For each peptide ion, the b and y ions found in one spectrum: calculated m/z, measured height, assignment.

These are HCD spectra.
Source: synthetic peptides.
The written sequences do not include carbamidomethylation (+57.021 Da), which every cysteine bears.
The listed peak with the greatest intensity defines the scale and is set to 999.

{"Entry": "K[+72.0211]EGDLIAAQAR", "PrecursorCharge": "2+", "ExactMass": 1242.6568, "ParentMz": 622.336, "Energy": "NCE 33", "mzs": [175.119,246.156,330.166,374.215,387.187,445.252,502.214,516.289,615.298,629.373,728.383,742.457,799.420,857.484,914.505,1043.548], "intensities": [92,50,225,70,98,155,150,487,42,368,15,323,8,117,999,341], "annotation": ["y1","y2","b2","y3","b3","y4","b4","y5","b5","y6","b6","y7","b7","y8","y9","y10"]}

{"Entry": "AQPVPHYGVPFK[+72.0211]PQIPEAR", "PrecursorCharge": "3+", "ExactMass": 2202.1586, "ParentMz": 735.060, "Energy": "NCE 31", "mzs": [175.119,200.103,246.156,297.156,357.201,375.199,396.224,405.727,472.251,493.277,505.785,585.336,627.846,630.336,810.447,855.952,904.478,949.489,954.012,979.512,1002.539,1010.563,1066.568,1157.631,1193.610,1254.684,1353.753,1393.726,1410.774,1573.837,1710.896], "intensities": [201,374,231,38,48,36,53,213,421,3,71,158,118,18,999,31,103,174,5,29,90,24,60,83,53,225,12,5,14,31,12], "annotation": ["y1","b2","y2","b3","y6(2+)","y3","b4","y7(2+)","y4","b5","y8(2+)","y5","y10(2+)","b6","y7","y14(2+)","y15(2+)","b9","y16(2+)","b17(2+)","y17(2+)","y8","y18(2+)","y9","b11","y10","y11","b12","y12","y13","y14"]}

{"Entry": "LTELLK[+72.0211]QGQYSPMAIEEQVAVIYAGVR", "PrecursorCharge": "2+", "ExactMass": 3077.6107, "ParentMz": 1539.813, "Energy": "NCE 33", "mzs": [175.119,215.139,274.187,331.209,344.182,402.246,457.266,565.309,570.350,678.393,770.466,777.462,848.499,898.524,947.567,955.546,1075.626,1083.604,1204.668,1333.700,1333.711,1446.795,1517.832,1745.914,1745.925,1832.958], "intensities": [334,131,105,336,577,357,567,999,255,839,129,334,459,65,236,76,240,75,210,326,326,103,176,390,390,162], "annotation": ["y1","b2","y2","y3","b3","y4","b4","y5","b5","y6","b6","y7","y8","b7","y9","b8","y10","b9","y11","b11","y12","y13","y14","b15","y16","y17"]}

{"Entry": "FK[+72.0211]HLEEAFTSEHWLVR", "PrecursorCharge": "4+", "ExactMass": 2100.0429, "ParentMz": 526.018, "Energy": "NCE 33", "mzs": [175.119,243.129,243.131,274.187,299.671,348.192,355.708,364.192,387.271,392.205,420.230,428.714,463.746,485.251,514.270,573.351,587.804,598.335,623.322,651.999,687.844,710.410,727.377,752.365,839.452,856.420,926.484,927.457,1027.532,1074.526,1174.600], "intensities": [377,68,68,151,33,96,362,177,412,35,69,250,313,887,750,999,387,182,281,55,89,448,209,52,187,125,393,343,295,36,61], "annotation": ["y1","b3(2+)","b5(3+)","y2","b4(2+)","b2","y5(2+)","b5(2+)","y3","y9(3+)","y6(2+)","b6(2+)","y7(2+)","b3","y8(2+)","y4","y9(2+)","b4","y10(2+)","y15(3+)","y11(2+)","y5","b5","y12(2+)","y6","b6","y7","b7","y8","b8","y9"]}

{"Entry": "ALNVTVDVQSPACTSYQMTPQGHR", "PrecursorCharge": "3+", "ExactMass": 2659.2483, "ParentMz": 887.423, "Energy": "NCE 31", "mzs": [175.119,185.128,297.659,299.171,312.178,398.240,499.287,559.264,594.311,695.358,713.383,733.319,768.838,817.364,826.399,860.880,924.909,940.510,954.457,974.444,1031.957,1117.521,1132.015,1181.549,1204.553,1238.571,1305.600,1355.662,1465.631,1536.668,1633.721,1720.753,1848.812], "intensities": [504,641,127,999,308,244,223,39,975,330,26,78,25,772,655,134,30,17,173,104,299,125,48,64,297,13,130,21,74,11,93,52,8], "annotation": ["y1","b2","y5(2+)","b3","y2","b4","b5","y9(2+)","y5","y6","b7","y12(2+)","y13(2+)","y14(2+)","y7","y15(2+)","y16(2+)","b9","y8","y17(2+)","y18(2+)","y9","y20(2+)","y21(2+)","y10","y22(2+)","y11","b13","y12","y13","y14","y15","y16"]}

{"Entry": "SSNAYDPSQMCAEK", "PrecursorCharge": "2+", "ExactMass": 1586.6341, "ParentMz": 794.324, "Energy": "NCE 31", "mzs": [147.113,175.071,276.155,289.114,347.193,360.151,475.707,507.223,523.215,638.264,766.322,822.326,853.354,950.407,1065.434,1228.497,1241.456,1299.534], "intensities": [105,148,21,479,64,621,76,225,105,181,51,78,263,999,422,337,5,166], "annotation": ["y1","b2","y2","b3","y3","b4","y8(2+)","y4","b5","y5","y6","b8","y7","y8","y9","y10","b11","y11"]}